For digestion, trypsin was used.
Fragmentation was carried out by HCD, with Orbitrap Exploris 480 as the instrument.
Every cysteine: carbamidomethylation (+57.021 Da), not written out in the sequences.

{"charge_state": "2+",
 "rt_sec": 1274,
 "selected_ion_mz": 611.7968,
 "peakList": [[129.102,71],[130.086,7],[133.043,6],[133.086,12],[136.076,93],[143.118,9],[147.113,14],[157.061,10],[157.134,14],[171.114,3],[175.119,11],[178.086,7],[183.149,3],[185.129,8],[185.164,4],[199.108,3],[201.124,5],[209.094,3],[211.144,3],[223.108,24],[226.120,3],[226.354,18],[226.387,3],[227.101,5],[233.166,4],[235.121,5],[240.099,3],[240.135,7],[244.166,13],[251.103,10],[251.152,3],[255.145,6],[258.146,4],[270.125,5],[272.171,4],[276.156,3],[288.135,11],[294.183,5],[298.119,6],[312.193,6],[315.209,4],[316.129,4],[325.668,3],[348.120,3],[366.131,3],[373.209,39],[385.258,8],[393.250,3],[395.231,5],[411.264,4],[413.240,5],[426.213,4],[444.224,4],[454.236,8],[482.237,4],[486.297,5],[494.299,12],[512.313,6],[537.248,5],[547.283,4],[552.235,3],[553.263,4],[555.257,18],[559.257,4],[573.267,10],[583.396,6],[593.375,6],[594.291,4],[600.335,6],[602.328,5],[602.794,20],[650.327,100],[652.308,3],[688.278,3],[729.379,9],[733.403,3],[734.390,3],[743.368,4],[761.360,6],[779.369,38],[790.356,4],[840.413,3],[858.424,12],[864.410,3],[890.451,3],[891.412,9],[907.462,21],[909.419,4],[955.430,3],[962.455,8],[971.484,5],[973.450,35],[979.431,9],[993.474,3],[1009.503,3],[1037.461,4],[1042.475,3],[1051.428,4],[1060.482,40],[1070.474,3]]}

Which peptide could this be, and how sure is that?
EWKEPASYGR, probability 0.99

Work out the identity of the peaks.
y1 = 175.12 | y4 = 482.24 | y6 = 650.33 | y6(2+) = 325.67 | y7 = 779.37 | y8 = 907.46 | y8(2+) = 454.24 | b2 = 316.13 | b3 = 444.22 | b4 = 573.27 | y7-H2O = 761.36 | b2-H2O = 298.12 | b3-H2O = 426.21 | b4-H2O = 555.26 | b5-H2O = 652.31 | b8-H2O = 973.45 | a2 = 288.14 | precursor-H2O(2+) = 602.79 | EP-CO internal = 199.11 | EP-H2O internal = 209.09 | EP internal = 227.10 | KE-H2O internal = 240.14 | KE internal = 258.15 | immonium Y = 136.08
Looks chimeric with: YSDEENLPEK/2 at m/z 612.28, with y1 = 147.11 | b2 = 251.10 | y2 = 276.16 | b3 = 366.13 | y3 = 373.21 | y5 = 600.34 | y6 = 729.38 | y7 = 858.42 | y9 = 1060.48